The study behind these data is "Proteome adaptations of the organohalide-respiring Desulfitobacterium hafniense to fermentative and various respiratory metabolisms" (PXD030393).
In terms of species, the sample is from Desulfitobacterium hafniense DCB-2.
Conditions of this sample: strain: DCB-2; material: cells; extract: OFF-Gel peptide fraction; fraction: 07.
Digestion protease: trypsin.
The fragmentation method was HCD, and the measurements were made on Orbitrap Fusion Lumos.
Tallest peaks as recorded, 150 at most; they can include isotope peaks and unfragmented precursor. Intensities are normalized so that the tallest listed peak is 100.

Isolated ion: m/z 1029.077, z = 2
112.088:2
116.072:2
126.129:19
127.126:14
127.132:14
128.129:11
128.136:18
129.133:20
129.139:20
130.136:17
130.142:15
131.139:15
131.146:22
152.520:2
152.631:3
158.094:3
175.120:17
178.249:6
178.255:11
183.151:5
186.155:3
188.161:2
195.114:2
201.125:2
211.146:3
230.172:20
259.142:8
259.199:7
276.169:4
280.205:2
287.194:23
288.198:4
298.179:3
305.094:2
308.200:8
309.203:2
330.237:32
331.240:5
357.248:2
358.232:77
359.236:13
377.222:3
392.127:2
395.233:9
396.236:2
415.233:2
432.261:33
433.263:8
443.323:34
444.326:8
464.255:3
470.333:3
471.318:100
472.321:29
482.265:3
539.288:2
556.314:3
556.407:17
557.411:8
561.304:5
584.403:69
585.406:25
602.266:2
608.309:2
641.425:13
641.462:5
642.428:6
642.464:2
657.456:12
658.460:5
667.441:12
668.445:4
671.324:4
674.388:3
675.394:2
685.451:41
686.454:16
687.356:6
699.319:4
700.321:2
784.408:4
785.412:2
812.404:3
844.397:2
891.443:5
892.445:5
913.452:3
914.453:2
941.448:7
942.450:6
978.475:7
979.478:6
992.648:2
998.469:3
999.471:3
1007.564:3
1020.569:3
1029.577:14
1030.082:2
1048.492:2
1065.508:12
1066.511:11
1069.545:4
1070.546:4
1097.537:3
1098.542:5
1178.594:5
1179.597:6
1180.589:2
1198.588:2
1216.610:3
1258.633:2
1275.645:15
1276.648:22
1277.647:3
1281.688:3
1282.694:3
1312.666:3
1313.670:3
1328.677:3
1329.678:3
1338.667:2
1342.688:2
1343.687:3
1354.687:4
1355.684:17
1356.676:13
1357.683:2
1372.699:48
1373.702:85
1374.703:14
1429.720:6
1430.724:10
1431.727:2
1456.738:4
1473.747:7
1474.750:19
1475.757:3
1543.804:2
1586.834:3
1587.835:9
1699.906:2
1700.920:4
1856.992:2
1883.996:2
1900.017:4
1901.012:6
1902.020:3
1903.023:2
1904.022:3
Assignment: [TMT6plex]-GALLTPPLSSGC[Carbamidomethyl]LEGVTR, probability 99%
PTMs: a TMT 6/10/11-plex tag on the N-terminus and carbamidomethylation on C12
Elemental formula: C86[13C]4H154N23[15N]O28S
Calculated monoisotopic mass: 2056.1190 Da
Intensity explained: 73%
Backbone bonds with an ion: 15 of 17
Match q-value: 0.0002
From protein: Branched-chain-amino-acid aminotransferase (ilvE, B8FU94)
Taxon: Desulfitobacterium hafniense
Observed mass: 2056.139 Da
Order not fixed by the main ion series: G11-C12, G15-V16
Peak labels: 112.088 imm(R-NH3), 126.129 tag reporter, 127.126 tag reporter, 127.132 tag reporter, 128.129 tag reporter, 128.136 tag reporter, 129.133 tag reporter, 129.139 tag reporter, 130.136 tag reporter, 130.142 tag reporter, 131.139 tag reporter, 131.146 tag reporter, 158.094 y1-NH3, 175.120 y1, 183.151 int PL-CO, 195.114 int PP, 201.125 int LS, 211.146 int PL, 230.172 cleaved tag, 259.142 y2-NH3, 259.199 a1, 276.169 y2, 287.194 b1, 288.198 b1 isotope, 298.179 int PLS, 305.094 int SGC[Carbamidomethyl], 308.200 int PPL, 309.203 int PPL isotope, 330.237 a2, 331.240 a2 isotope, 358.232 b2, 359.236 b2 isotope, 392.127 int SSGC[Carbamidomethyl], 395.233 int PPLS, 396.236 int PPLS isotope, 415.233 y4-NH3, 432.261 y4, 433.263 y4 isotope, 443.323 a3, 444.326 a3 isotope, 471.318 b3, 472.321 b3 isotope, 482.265 int PPLSS, 539.288 int PPLSSG, 556.407 a4, 557.411 a4 isotope, 561.304 y5, 584.403 b4, 585.406 b4 isotope, 602.266 int PLSSGC[Carbamidomethyl], 657.456 a5, 658.460 a5 isotope, 667.441 b5-H2O, 668.445 b5-H2O isotope, 674.388 y6, 675.394 y6 isotope, 685.451 b5, 686.454 b5 isotope, 891.443 y8, 892.445 y8 isotope, 978.475 y9, 979.478 y9 isotope, 992.648 b8, 1020.569 prec-NH3 2+, 1048.492 y10-NH3, 1065.508 y10, 1066.511 y10 isotope, 1178.594 y11, 1179.597 y11 isotope, 1275.645 y12, 1276.648 y12 isotope, 1277.647 y12 2nd isotope, 1354.687 y13-H2O, 1355.684 y13-NH3, 1372.699 y13, 1473.747 y14, 1586.834 y15, 1699.906 y16